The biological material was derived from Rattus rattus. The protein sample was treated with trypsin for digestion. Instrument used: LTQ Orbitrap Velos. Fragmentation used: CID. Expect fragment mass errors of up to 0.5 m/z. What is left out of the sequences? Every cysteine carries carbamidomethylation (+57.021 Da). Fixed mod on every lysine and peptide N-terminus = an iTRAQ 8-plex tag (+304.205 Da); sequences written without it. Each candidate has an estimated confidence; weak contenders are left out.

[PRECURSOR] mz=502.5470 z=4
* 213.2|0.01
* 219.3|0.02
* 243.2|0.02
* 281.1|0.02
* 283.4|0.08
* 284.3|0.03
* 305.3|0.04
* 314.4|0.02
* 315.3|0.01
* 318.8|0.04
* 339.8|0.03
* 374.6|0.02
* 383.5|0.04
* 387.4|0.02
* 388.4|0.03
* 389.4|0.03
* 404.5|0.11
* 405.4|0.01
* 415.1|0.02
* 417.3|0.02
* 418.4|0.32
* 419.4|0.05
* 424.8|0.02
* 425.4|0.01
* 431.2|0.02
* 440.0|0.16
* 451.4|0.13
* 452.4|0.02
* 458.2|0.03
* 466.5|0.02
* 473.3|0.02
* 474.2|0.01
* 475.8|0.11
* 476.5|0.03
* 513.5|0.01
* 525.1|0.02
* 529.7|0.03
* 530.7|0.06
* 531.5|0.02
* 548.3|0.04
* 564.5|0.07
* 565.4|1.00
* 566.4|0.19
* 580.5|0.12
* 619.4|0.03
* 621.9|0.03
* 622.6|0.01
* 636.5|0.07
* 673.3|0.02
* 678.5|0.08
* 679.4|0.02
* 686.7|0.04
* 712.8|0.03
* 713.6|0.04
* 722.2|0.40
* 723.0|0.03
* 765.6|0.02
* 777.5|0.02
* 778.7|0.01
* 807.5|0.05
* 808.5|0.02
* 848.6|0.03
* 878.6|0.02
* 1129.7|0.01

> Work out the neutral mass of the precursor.
The expression (m/z − 1.00728) × 4 evaluates to 2006.159 Da.

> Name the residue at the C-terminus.
Lysine (K)

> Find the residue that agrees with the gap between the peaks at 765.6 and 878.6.
Gap of 113.0 observed, consistent with residue mass 113.1 for leucine or isoleucine (L/I).

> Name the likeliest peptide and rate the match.
LFPDAPLALEANK
Chance of being right: 0.99
Competing matches: n/a

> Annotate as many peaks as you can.
283.4: y2++ or b2++, 318.8: y3++, 383.5: y4++, 418.4: b1, 419.4: b1 iso1, 440.0: y5++, 451.4: y1, 452.4: y1 iso1, 475.8: y6++, 565.4: y2 or b2, 580.5: y8++, 619.4: y3-NH3, 621.9: b9++, 636.5: y3, 722.2: y11++ or b11++, 765.6: y4, 777.5: b4, 778.7: b4 iso1, 848.6: b5, 878.6: y5, 1129.7: b8

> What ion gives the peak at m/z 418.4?
The peak at m/z 418.4 comes from b1, that is, the first residue (L), charge 1+.